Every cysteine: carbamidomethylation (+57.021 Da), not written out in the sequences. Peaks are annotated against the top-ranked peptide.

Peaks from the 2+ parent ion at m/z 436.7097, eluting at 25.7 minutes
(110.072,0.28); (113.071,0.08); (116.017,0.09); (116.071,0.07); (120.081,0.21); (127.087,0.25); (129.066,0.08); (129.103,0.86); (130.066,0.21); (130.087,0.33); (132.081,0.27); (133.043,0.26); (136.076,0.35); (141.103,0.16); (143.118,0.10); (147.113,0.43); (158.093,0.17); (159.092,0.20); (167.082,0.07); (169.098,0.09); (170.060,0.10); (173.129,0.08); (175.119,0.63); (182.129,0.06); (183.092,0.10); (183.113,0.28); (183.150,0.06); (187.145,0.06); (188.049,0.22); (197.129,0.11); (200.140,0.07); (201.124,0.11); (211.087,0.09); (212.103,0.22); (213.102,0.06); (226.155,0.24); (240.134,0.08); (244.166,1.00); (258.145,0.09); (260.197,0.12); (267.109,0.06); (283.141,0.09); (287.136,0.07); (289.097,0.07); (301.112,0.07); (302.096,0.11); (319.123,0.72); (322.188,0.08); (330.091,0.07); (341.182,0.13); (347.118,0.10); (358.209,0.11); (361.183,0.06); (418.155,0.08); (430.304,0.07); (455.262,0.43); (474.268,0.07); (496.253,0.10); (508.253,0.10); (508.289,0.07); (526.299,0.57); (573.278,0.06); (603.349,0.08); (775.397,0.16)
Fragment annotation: 147.113 = y1 +K | 244.166 = y2 +P | 358.209 = y3 +N | 455.262 = y4 +P | 526.299 = y5 +A | 347.118 = b2 +CW | 418.155 = b3 +A | 129.103 = y1-18 | 130.087 = y1-17 | 226.155 = y2-18 | 341.182 = y3-17 | 133.043 = a1 | 319.123 = a2 | 283.141 = int. APN | 159.092 = imm. W
Candidates, best first:
1) CWAPNPK (confidence 99%)
Modified residues: only the fixed ones; Calculated mass: 871.4011 Da; Intensity explained: 47%; Bonds covered: 5 of 6; From protein: Inactive tyrosine-protein kinase 7 (Ptk7, Q8BKG3); Protein positions: 1035-1041; Protein's organism: Mus musculus; Observed mass: 871.405 Da; Order not fixed by the main ion series: C1-W2

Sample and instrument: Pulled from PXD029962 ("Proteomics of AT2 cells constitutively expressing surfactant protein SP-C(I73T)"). The sample was prepared from Mus musculus. Conditions of this sample: strain: C57BL/6J; material: isolated lung alveolar type 2 cells; genotype: Sftpc I73T knock-in (I73T/CreERT). Proteins were proteolysed with trypsin. Mass spectrometer: Q Exactive HF. Fragmentation method: HCD.